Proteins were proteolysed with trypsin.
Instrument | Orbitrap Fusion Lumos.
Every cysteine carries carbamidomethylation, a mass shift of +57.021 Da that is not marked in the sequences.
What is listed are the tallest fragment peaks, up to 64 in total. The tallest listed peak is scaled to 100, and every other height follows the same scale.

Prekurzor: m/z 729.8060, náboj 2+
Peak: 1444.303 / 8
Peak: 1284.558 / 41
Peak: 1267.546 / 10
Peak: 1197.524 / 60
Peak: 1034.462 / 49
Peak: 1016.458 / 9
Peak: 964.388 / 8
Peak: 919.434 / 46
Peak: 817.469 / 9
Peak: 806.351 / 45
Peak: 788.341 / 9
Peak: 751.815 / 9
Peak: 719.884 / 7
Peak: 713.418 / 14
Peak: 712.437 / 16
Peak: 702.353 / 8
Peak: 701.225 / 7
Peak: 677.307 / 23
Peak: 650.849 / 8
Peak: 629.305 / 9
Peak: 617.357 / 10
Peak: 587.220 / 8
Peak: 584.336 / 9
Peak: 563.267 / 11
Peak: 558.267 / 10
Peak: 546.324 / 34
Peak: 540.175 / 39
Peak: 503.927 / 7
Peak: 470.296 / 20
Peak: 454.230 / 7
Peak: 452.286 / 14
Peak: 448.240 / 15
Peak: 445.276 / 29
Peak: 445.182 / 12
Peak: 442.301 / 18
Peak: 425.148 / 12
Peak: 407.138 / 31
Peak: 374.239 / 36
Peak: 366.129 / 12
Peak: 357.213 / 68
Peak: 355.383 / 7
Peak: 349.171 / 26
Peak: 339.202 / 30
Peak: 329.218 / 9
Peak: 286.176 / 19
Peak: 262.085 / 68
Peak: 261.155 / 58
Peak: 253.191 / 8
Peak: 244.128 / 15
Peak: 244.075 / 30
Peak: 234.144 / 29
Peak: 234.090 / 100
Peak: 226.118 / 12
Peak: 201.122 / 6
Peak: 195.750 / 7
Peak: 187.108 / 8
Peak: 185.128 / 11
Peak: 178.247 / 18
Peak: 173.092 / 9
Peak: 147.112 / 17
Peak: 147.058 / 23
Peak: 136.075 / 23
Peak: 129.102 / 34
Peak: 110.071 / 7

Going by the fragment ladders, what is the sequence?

The precursor appears at m/z 729.8060 with charge 2+; its neutral mass is 1457.597 Da.

y fragments, read from the C-terminus, starting with one water and one proton (19.018):
y1 147.112: +128.094 = K
y2 234.144: +87.032 = S
y3 349.171: +115.027 = D
y4 448.240: +99.069 = V
y5 563.267: +115.027 = D
y6 677.307: +114.040 = N
y7 806.351: +129.044 = E
y8 919.434: +113.083 = L/I
y9 1034.462: +115.028 = D
y10 1197.524: +163.062 = Y
y11 1284.558: +87.034 = S
From the last y ion up to MH+: 174.05 = tentatively S + S

Start at 1.007 (a proton) and follow the b series from the N-terminus:
b2 262.085: +261.078 = possibly C(+57.02) + T, or M(+15.99) + N (order not shown)
b3 425.148: +163.063 = Y
b4 540.175: +115.027 = D

These steps get as far as {174.05}SYDLENDVDSK, leaving the gaps open. Mass does not tell L from I, so L stands for either.

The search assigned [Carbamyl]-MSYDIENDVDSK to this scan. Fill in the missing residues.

174.05 = [Carbamyl]-M (calculated 174.046)
Peptide mass: 1457.598 Da (calculated).

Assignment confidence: highly likely
Peak annotations: 234.090: a2, 262.085: b2, 1197.524: y10, 1034.462: y9, 919.434: y8, 806.351: y7, 1284.558: y11, 540.175: b4, 129.102: y1-H2O, 407.138: b3-H2O, 244.075: b2-H2O, 234.144: y2, 349.171: y3, 677.307: y6, 136.075: Imm-Y, 147.058: a1, 147.112: y1, 448.240: y4, 366.129: internal SYD, 425.148: b3, 563.267: y5, 788.341: y7-H2O, 1016.458: y9-H2O